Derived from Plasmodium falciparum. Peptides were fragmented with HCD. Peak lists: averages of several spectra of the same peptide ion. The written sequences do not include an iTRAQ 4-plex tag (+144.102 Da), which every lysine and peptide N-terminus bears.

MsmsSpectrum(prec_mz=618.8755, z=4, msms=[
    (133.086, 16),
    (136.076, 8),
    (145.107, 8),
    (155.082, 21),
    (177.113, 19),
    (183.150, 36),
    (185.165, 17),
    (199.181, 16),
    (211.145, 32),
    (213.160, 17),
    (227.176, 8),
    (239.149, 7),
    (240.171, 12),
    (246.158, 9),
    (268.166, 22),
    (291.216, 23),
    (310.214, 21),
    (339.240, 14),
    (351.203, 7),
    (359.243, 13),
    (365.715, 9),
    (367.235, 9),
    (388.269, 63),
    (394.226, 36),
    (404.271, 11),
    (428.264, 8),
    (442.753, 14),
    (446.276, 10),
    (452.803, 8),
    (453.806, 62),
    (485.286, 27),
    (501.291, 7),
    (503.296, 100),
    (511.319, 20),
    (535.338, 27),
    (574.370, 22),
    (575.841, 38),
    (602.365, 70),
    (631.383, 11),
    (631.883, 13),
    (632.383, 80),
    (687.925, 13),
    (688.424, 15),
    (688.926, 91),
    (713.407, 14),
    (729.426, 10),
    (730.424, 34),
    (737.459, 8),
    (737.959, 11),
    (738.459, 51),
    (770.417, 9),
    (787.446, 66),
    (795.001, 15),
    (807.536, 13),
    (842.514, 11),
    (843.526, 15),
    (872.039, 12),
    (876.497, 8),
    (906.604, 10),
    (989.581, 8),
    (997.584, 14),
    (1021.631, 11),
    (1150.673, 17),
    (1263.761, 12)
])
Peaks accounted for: {"b4": 503.30, "y9++": 688.93, "y8++": 632.38, "b5": 602.37, "b7": 787.45, "y2": 388.27, "y5++": 453.81, "y10++": 738.46, "y7++": 575.84, "PL-CO internal": 183.15, "b6": 730.42, "PL internal": 211.15, "y3": 535.34, "b4-H2O": 485.29, "y1": 291.22, "a5": 574.37, "GPL internal": 268.17, "PLV internal": 310.21, "GP internal": 155.08, "y6++": 511.32, "LV-CO internal": 185.17, "LV internal": 213.16, "y7": 1150.67, "II-CO internal": 199.18, "y12++": 843.53, "y11++": 795.00, "b9": 997.58, "y4": 807.54, "b2": 359.24, "y13++": 872.04, "y8": 1263.76, "y4++": 404.27, "y6": 1021.63, "y5": 906.60, "b3": 446.28, "GPLV internal": 367.24, "b1": 246.16, "b7-NH3": 770.42, "cleaved tag": 145.11, "II internal": 227.18, "b3-H2O": 428.26}
First choice: TISGVQGPLVIIEDVKFPK [very high, 99%]
Modified residues: only the fixed ones
Elemental formula: C107[13C]9H194N25[15N]3O30
Monoisotopic mass: 2471.4729 Da
Residues the ladder does not order: none